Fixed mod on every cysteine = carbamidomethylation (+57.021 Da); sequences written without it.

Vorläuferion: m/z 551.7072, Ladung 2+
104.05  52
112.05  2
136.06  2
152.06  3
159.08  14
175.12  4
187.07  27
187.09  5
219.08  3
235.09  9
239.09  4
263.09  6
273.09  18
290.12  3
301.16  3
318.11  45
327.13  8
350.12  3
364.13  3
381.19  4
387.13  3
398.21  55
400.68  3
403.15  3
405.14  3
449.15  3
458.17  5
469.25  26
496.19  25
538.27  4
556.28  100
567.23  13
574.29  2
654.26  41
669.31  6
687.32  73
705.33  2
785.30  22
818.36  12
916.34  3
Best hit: DAMMSAPGS[Phospho]R (firm)
Mods: phosphorylation on S9
Theoretical neutral mass: 1101.3984 Da
Matched intensity: 87%
Neutral mass: 1101.400 Da
Residues whose order the peaks leave open: D1-A2, P7-S9
Assignments: 104.05 (immonium M); 159.08 (a2); 175.12 (y1); 187.07 (b2); 219.08 (internal MS); 235.09 (internal MM-CO); 263.09 (internal MM); 290.12 (a3); 301.16 (y3-H3PO4); 318.11 (b3); 350.12 (internal MMS); 398.21 (y4-H3PO4); 449.15 (b4); 469.25 (y5-H3PO4); 496.19 (y4); 556.28 (y6-H3PO4); 567.23 (y5); 654.26 (y6); 687.32 (y7-H3PO4); 785.30 (y7); 818.36 (y8-H3PO4); 916.34 (y8)

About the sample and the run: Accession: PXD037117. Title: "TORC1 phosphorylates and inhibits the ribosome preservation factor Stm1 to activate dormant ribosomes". The study's record names Saccharomyces cerevisiae and Homo sapiens. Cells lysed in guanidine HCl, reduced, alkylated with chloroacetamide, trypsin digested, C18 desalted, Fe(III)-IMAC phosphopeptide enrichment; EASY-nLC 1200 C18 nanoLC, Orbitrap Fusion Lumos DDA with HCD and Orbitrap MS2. Sample details: extract: phosphopeptides (Fe(III)-IMAC enrichment). For these measurements the instrument was Orbitrap Fusion Lumos.